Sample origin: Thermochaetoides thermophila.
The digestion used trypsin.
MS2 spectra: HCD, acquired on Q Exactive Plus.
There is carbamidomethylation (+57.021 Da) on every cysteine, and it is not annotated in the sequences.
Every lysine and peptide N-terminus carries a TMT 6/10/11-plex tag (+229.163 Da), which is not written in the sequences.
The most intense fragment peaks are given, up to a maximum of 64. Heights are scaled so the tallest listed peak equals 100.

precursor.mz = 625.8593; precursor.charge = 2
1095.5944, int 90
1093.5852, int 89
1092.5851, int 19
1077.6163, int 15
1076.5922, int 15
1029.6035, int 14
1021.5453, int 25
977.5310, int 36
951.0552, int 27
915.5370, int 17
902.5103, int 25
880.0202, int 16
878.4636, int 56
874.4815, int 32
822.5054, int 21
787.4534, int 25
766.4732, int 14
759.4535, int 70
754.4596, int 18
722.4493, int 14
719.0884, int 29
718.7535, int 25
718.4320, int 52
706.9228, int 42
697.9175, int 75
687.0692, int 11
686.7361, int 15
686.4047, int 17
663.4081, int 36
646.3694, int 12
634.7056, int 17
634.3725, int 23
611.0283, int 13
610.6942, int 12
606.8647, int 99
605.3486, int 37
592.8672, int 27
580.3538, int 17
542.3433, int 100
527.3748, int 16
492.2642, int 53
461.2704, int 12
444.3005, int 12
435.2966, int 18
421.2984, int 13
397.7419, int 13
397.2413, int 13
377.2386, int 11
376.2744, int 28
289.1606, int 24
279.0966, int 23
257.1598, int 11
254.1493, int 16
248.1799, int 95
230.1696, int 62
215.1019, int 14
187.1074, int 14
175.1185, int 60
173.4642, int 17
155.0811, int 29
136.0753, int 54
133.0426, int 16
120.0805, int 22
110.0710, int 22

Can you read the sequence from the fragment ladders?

Neutral mass 1249.704 Da (precursor m/z 625.8593, 2+).

The y ions, taken from the C-terminus, build up from water plus a proton (19.018):
y1 175.1185: +156.1007 = R
y? 646.3694: +471.2509 = a gap, not read here
y? 759.4535: +113.0841 = L/I
y? 874.4815: +115.0280 = D
MH+ - last y ion: 376.23 = F with the terminal +229.16

Reading the b ions from the N-terminus, with a proton (1.007) as the start:
b1 377.2386: +376.2313 = F with the terminal +229.16
b2 492.2642: +115.0256 = D
b3 605.3486: +113.0844 = L/I
b4 718.4320: +113.0834 = L/I
b5 878.4636: +160.0316 = C(+57.02)
b6 977.5310: +99.0674 = V
b7 1076.5922: +99.0612 = V
From the last b ion up to MH+ less water: 156.11 = R

FDILCVVR is the matched peptide, and its calculated mass is 1249.706 Da. Note that the steps do not separate L from I.

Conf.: very strong
Identified fragments: 175.1185 y1, 646.3694 y5, 759.4535 y6, 874.4815 y7, 377.2386 b1, 492.2642 b2, 605.3486 b3, 718.4320 b4, 878.4636 b5, 977.5310 b6, 1076.5922 b7, 257.1598 y2-NH3, 120.0805 immonium F, 133.0426 immonium C(cam), 230.1696 tag ion